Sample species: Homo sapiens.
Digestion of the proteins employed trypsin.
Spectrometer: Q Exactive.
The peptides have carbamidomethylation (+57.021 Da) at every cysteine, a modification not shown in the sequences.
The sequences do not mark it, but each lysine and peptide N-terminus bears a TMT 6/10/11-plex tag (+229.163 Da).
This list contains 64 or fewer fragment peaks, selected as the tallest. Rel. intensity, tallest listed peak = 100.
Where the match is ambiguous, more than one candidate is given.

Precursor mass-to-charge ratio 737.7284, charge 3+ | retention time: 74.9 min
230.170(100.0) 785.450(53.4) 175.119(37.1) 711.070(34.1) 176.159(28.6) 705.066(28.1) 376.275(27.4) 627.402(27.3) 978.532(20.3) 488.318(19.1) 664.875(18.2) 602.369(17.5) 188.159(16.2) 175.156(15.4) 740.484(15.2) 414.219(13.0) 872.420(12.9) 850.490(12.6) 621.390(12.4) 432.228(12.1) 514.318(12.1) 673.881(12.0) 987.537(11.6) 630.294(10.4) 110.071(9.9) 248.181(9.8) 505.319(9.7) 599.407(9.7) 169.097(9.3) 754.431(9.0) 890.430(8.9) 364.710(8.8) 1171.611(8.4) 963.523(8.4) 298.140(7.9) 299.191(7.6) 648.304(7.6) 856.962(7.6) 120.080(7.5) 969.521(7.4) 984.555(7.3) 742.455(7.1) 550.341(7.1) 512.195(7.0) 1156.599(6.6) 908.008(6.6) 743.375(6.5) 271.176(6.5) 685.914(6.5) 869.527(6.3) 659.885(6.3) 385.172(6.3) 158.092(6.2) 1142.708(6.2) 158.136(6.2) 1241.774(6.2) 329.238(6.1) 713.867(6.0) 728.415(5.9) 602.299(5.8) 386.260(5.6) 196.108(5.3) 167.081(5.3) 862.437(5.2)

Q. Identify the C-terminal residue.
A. It is arginine (R).

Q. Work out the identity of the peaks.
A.
175.119 y1 +R
488.318 y4 +SLL
785.450 y7 +PAE
1142.708 y8 +K
1241.774 y9 +V
621.390 y9^2
685.914 y10^2 +E
742.455 y11^2 +L
850.490 y13^2 +SE
908.008 y14^2 +D
512.195 b2 +S[Phospho]D
713.867 b8^2
862.437 b11^2 +PAE
158.092 y1-NH3
271.176 y2-NH3
414.219 b2-H3PO4
630.294 b4-H3PO4
743.375 b5-H3PO4
872.420 b6-H3PO4
664.875 b8-H3PO4^2
856.962 b12-H3PO4^2
705.066 p-H3PO4^3
298.140 int. PAE
385.172 int. PAES
230.170 intact tag

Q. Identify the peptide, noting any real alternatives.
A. S[Phospho]DSELEVKPAESLLR, 95%; else SDS[Phospho]ELEVKPAESLLR, 5%